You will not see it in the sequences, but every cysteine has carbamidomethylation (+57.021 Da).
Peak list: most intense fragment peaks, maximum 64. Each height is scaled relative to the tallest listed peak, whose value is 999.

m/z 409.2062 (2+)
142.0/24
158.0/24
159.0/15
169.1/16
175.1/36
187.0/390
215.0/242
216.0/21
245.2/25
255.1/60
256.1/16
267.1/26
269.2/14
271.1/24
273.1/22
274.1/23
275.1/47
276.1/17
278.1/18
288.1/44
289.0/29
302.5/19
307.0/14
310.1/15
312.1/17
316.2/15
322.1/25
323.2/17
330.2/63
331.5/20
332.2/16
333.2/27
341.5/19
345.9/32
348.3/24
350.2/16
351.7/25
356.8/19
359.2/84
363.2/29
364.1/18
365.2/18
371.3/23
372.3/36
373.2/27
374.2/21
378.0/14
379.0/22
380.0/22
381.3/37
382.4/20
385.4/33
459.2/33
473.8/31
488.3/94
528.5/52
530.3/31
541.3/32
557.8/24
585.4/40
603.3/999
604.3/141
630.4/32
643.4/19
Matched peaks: 175.1 -> y1 +R; 288.1 -> y2 +L; 359.2 -> y3 +A; 488.3 -> y4 +E; 603.3 -> y5 +D; 215.0 -> b2 +DV; 330.2 -> b3 +D; 459.2 -> b4 +E; 530.3 -> b5 +A; 585.4 -> y5-18; 187.0 -> a2; 604.3 -> y5 iso1
Candidates:
- DVDEALR | 0.99
Molecular formula: C33H56N10O14
Calculated mass: 816.3977 Da
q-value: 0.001
Measured neutral mass: 816.398 Da
Order not fixed by the main ion series: D1-V2

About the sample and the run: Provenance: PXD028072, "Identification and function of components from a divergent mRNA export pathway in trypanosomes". Species sampled: Trypanosoma cruzi Dm28c. Conditions of this sample: strain: Dm28c; genotype: wild type. The protein sample was treated with trypsin for digestion. What were the spectra measured on? LTQ Orbitrap XL ETD. Fragment masses are of low resolution, good to about 0.5 m/z.